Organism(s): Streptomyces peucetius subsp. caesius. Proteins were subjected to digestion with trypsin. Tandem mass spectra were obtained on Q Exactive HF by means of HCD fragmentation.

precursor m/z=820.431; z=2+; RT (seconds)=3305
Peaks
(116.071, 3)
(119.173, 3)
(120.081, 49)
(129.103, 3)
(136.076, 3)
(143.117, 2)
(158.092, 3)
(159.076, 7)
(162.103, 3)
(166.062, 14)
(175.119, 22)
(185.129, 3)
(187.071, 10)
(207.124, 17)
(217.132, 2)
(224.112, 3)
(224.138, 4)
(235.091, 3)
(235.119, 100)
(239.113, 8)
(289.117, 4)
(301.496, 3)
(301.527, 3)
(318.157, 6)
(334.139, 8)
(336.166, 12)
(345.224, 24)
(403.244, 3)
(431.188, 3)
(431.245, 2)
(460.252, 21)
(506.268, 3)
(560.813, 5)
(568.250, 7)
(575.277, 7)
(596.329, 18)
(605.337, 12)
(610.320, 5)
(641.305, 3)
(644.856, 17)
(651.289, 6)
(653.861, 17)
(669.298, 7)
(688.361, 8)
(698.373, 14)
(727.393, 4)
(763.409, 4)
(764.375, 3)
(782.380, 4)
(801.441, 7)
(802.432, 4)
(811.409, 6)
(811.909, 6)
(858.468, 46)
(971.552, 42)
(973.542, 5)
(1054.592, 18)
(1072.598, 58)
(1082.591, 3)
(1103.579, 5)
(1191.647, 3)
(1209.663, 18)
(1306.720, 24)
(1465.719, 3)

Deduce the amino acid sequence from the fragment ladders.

From precursor m/z 820.431 and charge 2+, the neutral mass comes to 1638.847 Da.

Here is the y series, read from the C-terminus and starting from water plus a proton (19.018):
y1 175.119: +156.101 = R
y3 345.224: +170.105 = tentatively A + V, or G + L/I, order unknown
y4 460.252: +115.028 = D
y5 575.277: +115.025 = D
y6 688.361: +113.084 = L/I
y7 801.441: +113.080 = L/I
y8 858.468: +57.027 = G
y9 971.552: +113.084 = L/I
y10 1072.598: +101.046 = T
y11 1209.663: +137.065 = H
y12 1306.720: +97.057 = P
Final y -> MH+: 333.13 = tentatively F + W, order unknown

b ions: N-terminus first, starting mass one proton (1.007):
b? 187.071: +186.064 = tentatively W, or A + D, or E + G, order unknown
b? 334.139: +147.068 = F
b? 431.188: +97.049 = P
b? 568.250: +137.062 = H
b? 669.298: +101.048 = T
b? 782.380: +113.082 = L/I
b? 1465.719: +683.339 = residues not identified by this step
Subtracting water and the last b ion from MH+: 156.13 = R

From these steps alone: <gap 186.064>FPHTLGLLDD<gap 170.105>R. I and L are not distinguished.

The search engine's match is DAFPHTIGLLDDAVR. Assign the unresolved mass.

- DA: calculated 186.064, observed 186.064
- AV: calculated 170.106, observed 170.105
Total: 1638.837 Da calculated, 1638.847 Da from the precursor.

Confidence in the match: very high, 99%
Fragment matches: immonium F = 120.081 | y1-NH3 = 158.092 | a2 = 159.076 | y1 = 175.119 | b2 = 187.071 | internal PH-CO = 207.124 | internal PH = 235.119 | internal HT = 239.113 | internal PHT-H2O = 318.157 | b3 = 334.139 | internal PHT = 336.166 | y3 = 345.224 | b4 = 431.188 | y4 = 460.252 | internal PHTIG = 506.268 | b5 = 568.250 | y5 = 575.277 | y11-H2O++ = 596.329 | y11++ = 605.337 | a6 = 641.305 | y12-H2O++ = 644.856 | b6-H2O = 651.289 | y12++ = 653.861 | b6 = 669.298 | y6 = 688.361 | y13++ = 727.393 | b7-H2O = 764.375 | b7 = 782.380 | y7 = 801.441 | precursor-NH3++ = 811.909 | y8 = 858.468 | y9 = 971.552 | y10-H2O = 1054.592 | y10 = 1072.598 | y11-H2O = 1191.647 | y11 = 1209.663 | y12 = 1306.720 | b14 = 1465.719